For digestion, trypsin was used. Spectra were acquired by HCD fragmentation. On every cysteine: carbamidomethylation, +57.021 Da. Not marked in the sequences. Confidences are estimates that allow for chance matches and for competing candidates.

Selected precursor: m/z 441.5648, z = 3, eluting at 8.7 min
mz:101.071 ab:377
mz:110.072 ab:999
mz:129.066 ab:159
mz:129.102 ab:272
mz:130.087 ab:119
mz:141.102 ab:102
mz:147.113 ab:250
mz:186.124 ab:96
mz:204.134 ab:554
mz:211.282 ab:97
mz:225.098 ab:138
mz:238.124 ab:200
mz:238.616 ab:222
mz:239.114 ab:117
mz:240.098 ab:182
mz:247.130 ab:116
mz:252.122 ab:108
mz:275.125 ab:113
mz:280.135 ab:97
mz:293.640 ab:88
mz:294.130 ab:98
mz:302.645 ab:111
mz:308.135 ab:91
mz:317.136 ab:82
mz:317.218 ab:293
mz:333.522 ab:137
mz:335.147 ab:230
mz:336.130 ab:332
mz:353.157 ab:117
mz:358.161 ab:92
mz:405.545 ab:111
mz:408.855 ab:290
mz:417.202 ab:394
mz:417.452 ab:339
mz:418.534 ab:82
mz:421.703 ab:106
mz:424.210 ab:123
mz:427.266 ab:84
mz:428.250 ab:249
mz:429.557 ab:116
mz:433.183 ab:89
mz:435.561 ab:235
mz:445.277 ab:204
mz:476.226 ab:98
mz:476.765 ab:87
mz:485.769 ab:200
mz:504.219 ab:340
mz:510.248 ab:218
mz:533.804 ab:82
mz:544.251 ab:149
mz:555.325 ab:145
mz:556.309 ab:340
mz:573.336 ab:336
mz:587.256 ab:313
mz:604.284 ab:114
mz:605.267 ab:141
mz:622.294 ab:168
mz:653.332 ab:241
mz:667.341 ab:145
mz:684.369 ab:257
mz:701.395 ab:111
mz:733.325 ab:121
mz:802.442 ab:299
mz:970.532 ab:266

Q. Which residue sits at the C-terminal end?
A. K (lysine).

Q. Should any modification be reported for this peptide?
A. No, none.

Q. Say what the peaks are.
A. y1+ +K 147.113, y2+ +G 204.134, y3+ +L 317.218, y4+ +Q 445.277, y5+ +Q 573.336, y6+ +Q 701.395, y7+ +T 802.442, y9+ +PA 970.532, y9++ 485.769, b3+ +QSH 353.157, b6+ +PAT 622.294, y1-H2O+ 129.102, y1-NH3+ 130.087, y2-H2O+ 186.124, y4-H2O+ 427.266, y4-NH3+ 428.250, y5-NH3+ 556.309, y6-NH3+ 684.369, y9-H2O++ 476.765, b3-H2O+ 335.147, b3-NH3+ 336.130, b4-NH3+ 433.183, b5-NH3+ 504.219, b5-H2O++ 252.122, b6-H2O+ 604.284, b6-NH3+ 605.267, b6-H2O++ 302.645, b7-NH3+ 733.325, a1+ 101.071, parent-H2O+++ 435.561, internal SH 225.098, imm. H 110.072

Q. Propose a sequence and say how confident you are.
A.
1. QSHPATQQQLGK (firm, 99%)

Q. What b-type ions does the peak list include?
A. b3 and b6.